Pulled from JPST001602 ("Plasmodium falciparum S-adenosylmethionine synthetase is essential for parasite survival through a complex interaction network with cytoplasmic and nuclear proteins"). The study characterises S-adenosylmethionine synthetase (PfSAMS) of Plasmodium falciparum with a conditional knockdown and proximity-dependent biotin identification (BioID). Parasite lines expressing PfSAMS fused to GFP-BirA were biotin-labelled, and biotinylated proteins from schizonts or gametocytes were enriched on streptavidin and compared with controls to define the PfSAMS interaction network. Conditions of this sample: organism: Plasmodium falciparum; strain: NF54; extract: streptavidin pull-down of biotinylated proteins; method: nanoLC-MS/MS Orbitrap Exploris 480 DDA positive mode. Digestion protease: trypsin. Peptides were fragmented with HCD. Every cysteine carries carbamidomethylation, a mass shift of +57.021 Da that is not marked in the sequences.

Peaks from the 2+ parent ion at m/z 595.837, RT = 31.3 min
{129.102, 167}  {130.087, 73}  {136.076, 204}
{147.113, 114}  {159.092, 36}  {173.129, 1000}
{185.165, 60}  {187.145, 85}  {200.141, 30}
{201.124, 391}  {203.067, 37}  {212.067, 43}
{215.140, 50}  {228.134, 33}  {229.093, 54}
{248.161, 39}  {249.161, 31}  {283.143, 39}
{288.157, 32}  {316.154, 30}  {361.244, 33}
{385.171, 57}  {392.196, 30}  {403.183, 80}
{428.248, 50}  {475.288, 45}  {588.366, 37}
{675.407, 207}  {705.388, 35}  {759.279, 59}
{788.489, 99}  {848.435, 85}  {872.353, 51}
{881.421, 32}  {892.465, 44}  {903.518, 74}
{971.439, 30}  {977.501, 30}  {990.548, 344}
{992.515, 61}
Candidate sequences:
1) SLSDISLNLTK, probability 0.99
Elemental formula: C51H91N13O19; Theoretical neutral mass: 1189.6554 Da; Intensity explained: 75%; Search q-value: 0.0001; Order not shown by the fragments: S1-L2, S6-L7
Fragment annotation:
* 147.113 = y1
* 248.161 = y2
* 361.244 = y3
* 475.288 = y4
* 675.407 = y6
* 788.489 = y7
* 903.518 = y8
* 990.548 = y9
* 201.124 = b2
* 288.157 = b3
* 403.183 = b4
* 129.102 = y1-H2O
* 130.087 = y1-NH3
* 385.171 = b4-H2O
* 173.129 = a2
* 187.145 = int LT-CO
* 200.141 = int LN-CO
* 203.067 = int SD
* 215.140 = int LT
* 228.134 = int LN
* 428.248 = int ISLN